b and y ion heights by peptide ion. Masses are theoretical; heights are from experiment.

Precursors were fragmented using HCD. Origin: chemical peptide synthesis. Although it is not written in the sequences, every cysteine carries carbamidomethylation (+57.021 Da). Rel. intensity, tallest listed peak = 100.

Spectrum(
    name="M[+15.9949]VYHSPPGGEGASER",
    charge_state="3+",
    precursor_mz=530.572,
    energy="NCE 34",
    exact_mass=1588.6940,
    peaks=[(175.119, 17, "y1"), (231.619, 1, "y4++"), (247.111, 6, "b2"), (274.120, 1, "b4++"), (304.162, 4, "y2"), (317.636, 8, "b5++"), (353.162, 1, "y7++"), (366.163, 8, "b6++"), (391.194, 32, "y3"), (410.174, 6, "b3"), (430.199, 23, "y9++"), (443.200, 5, "b8++"), (462.231, 14, "y4"), (471.711, 4, "b9++"), (478.725, 41, "y10++"), (519.252, 100, "y5"), (522.241, 1, "y11++"), (547.233, 10, "b4"), (564.743, 1, "b11++"), (634.265, 27, "b5"), (648.295, 17, "y6"), (705.316, 27, "y7"), (731.318, 6, "b6"), (762.338, 70, "y8"), (859.390, 61, "y9"), (885.392, 3, "b8"), (942.414, 9, "b9"), (956.443, 14, "y10"), (1043.475, 7, "y11")]
)

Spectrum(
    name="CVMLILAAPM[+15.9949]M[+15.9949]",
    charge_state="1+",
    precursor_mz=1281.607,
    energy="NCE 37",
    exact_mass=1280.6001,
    peaks=[(166.053, 13, "y1"), (260.106, 72, "b2"), (313.089, 32, "y2"), (391.147, 91, "b3"), (410.141, 100, "y3"), (504.231, 33, "b4")]
)

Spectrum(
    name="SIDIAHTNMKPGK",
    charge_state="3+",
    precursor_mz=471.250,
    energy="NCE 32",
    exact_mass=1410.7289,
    peaks=[(147.113, 12, "y1"), (201.123, 72, "b2"), (204.134, 19, "y2"), (301.187, 100, "y3"), (316.150, 11, "b3"), (429.282, 9, "y4"), (456.740, 39, "y8++"), (492.258, 35, "y9++"), (548.800, 12, "y10++"), (560.323, 4, "y5"), (606.314, 76, "y11++"), (637.330, 1, "b6"), (662.856, 4, "y12++"), (674.365, 13, "y6"), (775.413, 33, "y7"), (912.472, 16, "y8"), (983.509, 9, "y9")]
)

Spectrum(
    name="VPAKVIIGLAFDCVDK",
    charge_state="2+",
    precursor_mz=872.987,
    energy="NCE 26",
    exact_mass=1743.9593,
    peaks=[(147.113, 15, "y1"), (197.128, 14, "b2"), (262.140, 13, "y2"), (268.166, 11, "b3"), (361.208, 8, "y3"), (396.261, 47, "b4"), (495.329, 61, "b5"), (521.239, 19, "y4"), (608.413, 58, "b6"), (636.266, 8, "y5"), (721.497, 65, "b7"), (739.408, 20, "y13++"), (774.926, 8, "y14++"), (778.519, 16, "b8"), (783.334, 17, "y6"), (799.934, 13, "b15++"), (823.453, 53, "y15++"), (854.371, 31, "y7"), (891.603, 25, "b9"), (962.640, 17, "b10"), (967.455, 18, "y8"), (1024.477, 100, "y9"), (1137.561, 60, "y10"), (1224.735, 7, "b12"), (1250.645, 63, "y11"), (1349.713, 41, "y12"), (1548.845, 9, "y14")]
)

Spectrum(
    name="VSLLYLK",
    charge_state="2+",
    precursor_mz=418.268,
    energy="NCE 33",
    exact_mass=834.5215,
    peaks=[(147.113, 25, "y1"), (187.108, 22, "b2"), (260.197, 32, "y2"), (300.192, 2, "b3"), (325.218, 1, "y5++"), (423.260, 40, "y3"), (536.344, 35, "y4"), (649.428, 45, "y5"), (736.460, 100, "y6")]
)